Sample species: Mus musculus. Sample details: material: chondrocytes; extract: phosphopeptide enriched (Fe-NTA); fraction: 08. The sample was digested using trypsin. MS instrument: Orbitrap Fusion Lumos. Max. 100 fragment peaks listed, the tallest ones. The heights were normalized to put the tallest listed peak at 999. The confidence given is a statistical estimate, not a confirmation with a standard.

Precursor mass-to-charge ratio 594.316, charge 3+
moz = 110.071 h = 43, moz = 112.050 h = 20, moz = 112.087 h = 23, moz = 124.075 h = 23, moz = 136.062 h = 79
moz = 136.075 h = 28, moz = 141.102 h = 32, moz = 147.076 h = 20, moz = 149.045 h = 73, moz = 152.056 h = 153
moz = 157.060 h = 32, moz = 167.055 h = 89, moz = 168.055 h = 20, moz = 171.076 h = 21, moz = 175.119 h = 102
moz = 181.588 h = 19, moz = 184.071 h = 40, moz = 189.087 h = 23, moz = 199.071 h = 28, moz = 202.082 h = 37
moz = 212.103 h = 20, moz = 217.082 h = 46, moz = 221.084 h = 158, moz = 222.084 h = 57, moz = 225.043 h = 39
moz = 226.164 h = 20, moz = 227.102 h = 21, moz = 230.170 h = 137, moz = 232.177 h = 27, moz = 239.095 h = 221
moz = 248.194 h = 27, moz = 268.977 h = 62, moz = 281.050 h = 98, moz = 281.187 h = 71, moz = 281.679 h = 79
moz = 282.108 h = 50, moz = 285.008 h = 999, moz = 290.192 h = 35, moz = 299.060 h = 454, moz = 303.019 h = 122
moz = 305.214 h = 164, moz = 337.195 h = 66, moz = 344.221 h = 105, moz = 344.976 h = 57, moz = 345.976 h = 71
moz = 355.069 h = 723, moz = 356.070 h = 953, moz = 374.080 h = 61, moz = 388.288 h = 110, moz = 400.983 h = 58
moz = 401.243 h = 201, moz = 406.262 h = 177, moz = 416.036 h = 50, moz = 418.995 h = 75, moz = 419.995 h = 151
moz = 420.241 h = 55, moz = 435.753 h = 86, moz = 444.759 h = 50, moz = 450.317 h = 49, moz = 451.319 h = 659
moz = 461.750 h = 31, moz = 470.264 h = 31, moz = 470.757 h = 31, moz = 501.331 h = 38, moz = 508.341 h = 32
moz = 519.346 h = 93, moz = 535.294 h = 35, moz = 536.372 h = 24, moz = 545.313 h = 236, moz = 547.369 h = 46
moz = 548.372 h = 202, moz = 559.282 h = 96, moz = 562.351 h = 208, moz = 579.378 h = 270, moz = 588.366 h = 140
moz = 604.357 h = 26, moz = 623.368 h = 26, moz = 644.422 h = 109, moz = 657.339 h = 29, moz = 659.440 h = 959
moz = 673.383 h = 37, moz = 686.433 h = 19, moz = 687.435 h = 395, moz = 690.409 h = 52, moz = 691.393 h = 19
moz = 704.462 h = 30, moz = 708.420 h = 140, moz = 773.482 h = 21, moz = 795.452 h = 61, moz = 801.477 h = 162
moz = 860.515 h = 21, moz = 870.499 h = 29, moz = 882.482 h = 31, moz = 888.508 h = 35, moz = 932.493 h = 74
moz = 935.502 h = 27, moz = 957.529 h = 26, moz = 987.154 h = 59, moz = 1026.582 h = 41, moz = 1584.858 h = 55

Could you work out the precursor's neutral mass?
The calculation (m/z − 1.00728) × 3 returns 1779.926 Da.

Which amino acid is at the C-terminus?
Lysine (K).

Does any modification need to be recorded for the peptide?
Yes, as follows: a TMTpro tag on the N-terminus, phosphorylation on S3 and a TMTpro tag on K10.

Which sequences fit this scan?
[+304.2071]-TLS[+79.9663]VNSSEQK[+304.2071]
How sure: 99%

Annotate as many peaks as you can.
{"y1++": 226.164, "y2-NH3++": 281.679, "y2++": 290.192, "intact tag": 305.214, "b1": 406.262, "y1": 451.319, "b2-H2O": 501.331, "b2": 519.346, "y2-NH3": 562.351, "y2": 579.378, "b3-H3PO4": 588.366, "b4-H3PO4": 687.435, "y3-H2O": 690.409, "y3-NH3": 691.393, "y3": 708.420, "y4": 795.452, "b5-H3PO4": 801.477, "y5": 882.482, "b6-H3PO4": 888.508}

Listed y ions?
y1, y2, y3, y4 and y5.

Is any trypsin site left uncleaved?
Zero missed sites.